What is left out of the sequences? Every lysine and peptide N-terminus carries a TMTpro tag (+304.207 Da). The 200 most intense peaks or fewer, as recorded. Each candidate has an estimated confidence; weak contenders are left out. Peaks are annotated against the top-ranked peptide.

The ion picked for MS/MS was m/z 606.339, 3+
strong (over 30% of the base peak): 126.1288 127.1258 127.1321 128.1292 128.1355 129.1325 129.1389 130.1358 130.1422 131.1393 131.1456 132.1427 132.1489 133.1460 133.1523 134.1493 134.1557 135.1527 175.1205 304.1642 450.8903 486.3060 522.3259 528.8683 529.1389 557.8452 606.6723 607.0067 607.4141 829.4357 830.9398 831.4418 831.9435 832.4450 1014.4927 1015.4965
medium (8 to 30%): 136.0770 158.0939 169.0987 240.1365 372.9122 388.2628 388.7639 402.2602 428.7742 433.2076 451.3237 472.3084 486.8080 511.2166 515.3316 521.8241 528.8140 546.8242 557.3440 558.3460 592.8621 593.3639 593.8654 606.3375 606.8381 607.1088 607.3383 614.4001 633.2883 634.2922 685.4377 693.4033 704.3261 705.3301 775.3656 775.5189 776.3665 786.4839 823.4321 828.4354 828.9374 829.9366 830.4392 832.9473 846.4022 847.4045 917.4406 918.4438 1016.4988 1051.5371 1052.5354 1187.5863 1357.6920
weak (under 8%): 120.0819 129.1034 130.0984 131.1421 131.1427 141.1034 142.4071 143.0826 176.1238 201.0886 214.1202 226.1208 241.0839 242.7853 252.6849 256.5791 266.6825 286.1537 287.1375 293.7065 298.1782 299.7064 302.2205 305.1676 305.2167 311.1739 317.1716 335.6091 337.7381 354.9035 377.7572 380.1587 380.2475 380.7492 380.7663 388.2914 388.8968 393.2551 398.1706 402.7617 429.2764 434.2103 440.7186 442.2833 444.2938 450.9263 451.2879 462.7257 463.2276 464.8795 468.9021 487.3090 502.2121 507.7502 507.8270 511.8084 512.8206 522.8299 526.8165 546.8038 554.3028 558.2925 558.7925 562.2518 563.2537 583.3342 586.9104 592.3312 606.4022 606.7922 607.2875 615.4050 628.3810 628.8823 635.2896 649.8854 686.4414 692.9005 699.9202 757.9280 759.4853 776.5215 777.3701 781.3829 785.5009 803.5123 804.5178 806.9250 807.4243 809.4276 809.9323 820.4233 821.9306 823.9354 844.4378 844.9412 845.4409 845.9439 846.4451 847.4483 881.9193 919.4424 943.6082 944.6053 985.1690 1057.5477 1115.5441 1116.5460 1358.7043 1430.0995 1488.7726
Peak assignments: 175.1205 is y(1) +R | 304.1642 is y(2) +E | 433.2076 is y(3) +E | 562.2518 is y(4) +E | 633.2883 is y(5) +A | 704.3261 is y(6) +A | 775.3656 is y(7) +A | 846.4022 is y(8) +A | 917.4406 is y(9) +A | 1014.4927 is y(10) +P | 507.7502 is y(10)^2 | 1115.5441 is y(11) +T | 266.6825 is b(2)^2 +RA | 803.5123 is b(5) +VAT | 402.2602 is b(5)^2 | 486.3060 is b(7)^2 +PA | 521.8241 is b(8)^2 +A | 557.3440 is b(9)^2 +A | 592.8621 is b(10)^2 +A | 628.3810 is b(11)^2 +A | 692.9005 is b(12)^2 +E | 158.0939 is y(1)-17 | 286.1537 is y(2)-18 | 287.1375 is y(2)-17 | 515.3316 is b(2)-17 | 614.4001 is b(3)-17 | 685.4377 is b(4)-17 | 785.5009 is b(5)-18 | 786.4839 is b(5)-17 | 393.2551 is b(5)-18^2 | 512.8206 is b(8)-18^2 | 775.5189 is a(5) | 606.3375 is p^3 | 214.1202 is int(AAA) | 240.1365 is int(PAA) | 311.1739 is int(PAAA) | 305.2167 is whole tag | 126.1288 is reporter ion | 127.1258 is reporter ion | 127.1321 is reporter ion | 128.1292 is reporter ion | 128.1355 is reporter ion | 129.1325 is reporter ion | 129.1389 is reporter ion | 130.1358 is reporter ion | 130.1422 is reporter ion | 131.1393 is reporter ion | 131.1421 is reporter ion | 131.1427 is reporter ion | 131.1456 is reporter ion | 132.1427 is reporter ion | 132.1489 is reporter ion | 133.1460 is reporter ion | 133.1523 is reporter ion | 134.1493 is reporter ion | 134.1557 is reporter ion | 135.1527 is reporter ion | 176.1238 is y(1) M+1 | 305.1676 is y(2) M+1 | 402.7617 is b(5)^2 M+1 | 434.2103 is y(3) M+1 | 486.8080 is b(7)^2 M+1 | 487.3090 is b(7)^2 M+2 | 557.8452 is b(9)^2 M+1 | 558.3460 is b(9)^2 M+2 | 563.2537 is y(4) M+1 | 615.4050 is b(3)-17 M+1 | 628.8823 is b(11)^2 M+1 | 634.2922 is y(5) M+1 | 635.2896 is y(5) M+2 | 686.4414 is b(4)-17 M+1 | 705.3301 is y(6) M+1 | 776.3665 is y(7) M+1 | 776.5215 is a(5) M+1 | 777.3701 is y(7) M+2 | 847.4045 is y(8) M+1 | 918.4438 is y(9) M+1 | 919.4424 is y(9) M+2 | 1015.4965 is y(10) M+1 | 1016.4988 is y(10) M+2
Best match: RAVATPAAAAAEEER, 99%
Molecular formula: C70[13C]7H130N22[15N]2O26 | Calculated mass: 1815.9764 Da | Matched intensity: 54% | Cleavages seen: 12 of 14

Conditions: The specimen is from Mus musculus. The study examines how protein solubility in mouse cerebellum changes with age, profiling soluble and insoluble (insolubilome) tissue fractions. Samples were pooled in one 18-plex TMT set, and each run is one basic pH reverse phase fraction of that pooled mix. Recorded for this sample: run type: fraction series; material: cerebellum; fraction: 42. Proteins were subjected to digestion with trypsin. For these measurements the instrument was Orbitrap Exploris 480 and fragmentation was done by HCD.